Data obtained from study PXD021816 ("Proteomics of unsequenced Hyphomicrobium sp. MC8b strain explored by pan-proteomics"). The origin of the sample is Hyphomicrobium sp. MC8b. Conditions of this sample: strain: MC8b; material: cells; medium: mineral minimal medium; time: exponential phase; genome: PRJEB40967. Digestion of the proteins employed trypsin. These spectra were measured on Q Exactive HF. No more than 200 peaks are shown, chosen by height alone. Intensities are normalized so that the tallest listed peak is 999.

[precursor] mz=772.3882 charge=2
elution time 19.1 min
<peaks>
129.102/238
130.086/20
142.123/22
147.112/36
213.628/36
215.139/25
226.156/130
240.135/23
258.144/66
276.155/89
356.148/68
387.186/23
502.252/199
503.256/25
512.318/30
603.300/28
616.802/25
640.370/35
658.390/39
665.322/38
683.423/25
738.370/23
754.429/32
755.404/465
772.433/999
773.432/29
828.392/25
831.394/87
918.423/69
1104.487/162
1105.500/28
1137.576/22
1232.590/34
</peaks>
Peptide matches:
  ITPKGESPMTPEEK (prob. 0.99)
Calculated mass: 1542.7600 Da | Mass error: +1.2 ppm | Intensity explained: 44% | Backbone bonds with an ion: 9 of 13 | Precursor neutral mass: 1542.762 Da | Stretches of unproven order: I1-T2, G5-E6, P8-M9, P11-E12
Fragment matches: 129.102 (y1-H2O), 502.252 (y4), 1104.487 (y10), 226.156 (PK internal), 276.155 (y2), 831.394 (y7), 918.423 (y8), 356.148 (PEE internal), 258.144 (y2-H2O), 665.322 (y12++), 147.112 (y1), 1232.590 (y11), 1105.500 (y10 M+1), 603.300 (y5), 503.256 (y4 M+1), 215.139 (b2), 616.802 (y11++), 387.186 (y3-H2O), 130.086 (y1-NH3)